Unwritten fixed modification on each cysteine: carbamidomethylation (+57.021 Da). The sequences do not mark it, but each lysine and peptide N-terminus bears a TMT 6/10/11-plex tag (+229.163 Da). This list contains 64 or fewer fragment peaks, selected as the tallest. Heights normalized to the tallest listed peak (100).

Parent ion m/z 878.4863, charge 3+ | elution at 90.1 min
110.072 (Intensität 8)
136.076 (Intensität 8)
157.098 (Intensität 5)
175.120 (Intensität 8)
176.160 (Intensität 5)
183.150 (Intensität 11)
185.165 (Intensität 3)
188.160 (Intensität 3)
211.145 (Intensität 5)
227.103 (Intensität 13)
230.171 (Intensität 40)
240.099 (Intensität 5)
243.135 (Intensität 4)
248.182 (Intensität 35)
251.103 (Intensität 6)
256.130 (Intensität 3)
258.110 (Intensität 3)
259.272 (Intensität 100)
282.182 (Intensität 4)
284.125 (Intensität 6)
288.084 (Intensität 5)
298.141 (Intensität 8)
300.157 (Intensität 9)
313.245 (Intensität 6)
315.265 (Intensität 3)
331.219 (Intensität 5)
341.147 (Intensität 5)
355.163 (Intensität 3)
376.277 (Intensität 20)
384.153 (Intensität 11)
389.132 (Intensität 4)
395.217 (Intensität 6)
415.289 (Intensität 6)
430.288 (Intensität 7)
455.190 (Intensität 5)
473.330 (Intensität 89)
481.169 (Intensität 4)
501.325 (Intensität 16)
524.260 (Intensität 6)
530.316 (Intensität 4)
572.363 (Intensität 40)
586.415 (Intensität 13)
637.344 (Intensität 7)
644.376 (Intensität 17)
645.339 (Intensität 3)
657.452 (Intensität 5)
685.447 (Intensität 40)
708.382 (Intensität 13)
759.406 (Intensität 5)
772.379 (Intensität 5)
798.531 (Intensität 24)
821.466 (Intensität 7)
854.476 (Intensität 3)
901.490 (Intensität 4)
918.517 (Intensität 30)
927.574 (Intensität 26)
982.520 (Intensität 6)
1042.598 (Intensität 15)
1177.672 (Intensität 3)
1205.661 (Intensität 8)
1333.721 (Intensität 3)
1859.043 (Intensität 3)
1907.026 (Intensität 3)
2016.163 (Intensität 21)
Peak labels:
473.33 → y2+
230.17 → intact tag
572.36 → b4+
685.45 → b5+
927.57 → b7+
798.53 → b6+
376.28 → y1+
501.33 → b3+
1042.60 → b8+
586.42 → y3+
1205.66 → b9+
136.08 → imm Y
430.29 → b2+
657.45 → a5+
331.22 → b1+
389.13 → int(EDGS)
1333.72 → b10+
1177.67 → a9+
Putative IDs:
- TVAAILEN(deam)YQQEDGSVVIPK: confident, 99%
Mods: deamidation on N8; Elemental formula: C112[13C]8H195N25[15N]2O38; Bonds covered: 13 of 19; Protein: Serine--tRNA ligase (serS, P37464); Protein positions: 392-411; Organism: Bacillus subtilis; Observed mass: 2632.437 Da; Order taken from the database: Q11-V17

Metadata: The material is from Bacillus subtilis PY79. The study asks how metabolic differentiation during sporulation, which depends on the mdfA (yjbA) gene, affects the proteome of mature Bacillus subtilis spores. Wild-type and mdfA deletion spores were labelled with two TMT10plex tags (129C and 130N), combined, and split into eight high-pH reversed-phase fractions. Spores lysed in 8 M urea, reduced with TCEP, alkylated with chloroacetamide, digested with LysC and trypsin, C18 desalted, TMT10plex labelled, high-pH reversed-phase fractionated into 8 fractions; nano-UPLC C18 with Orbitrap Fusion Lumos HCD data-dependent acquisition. Digestion enzyme: trypsin.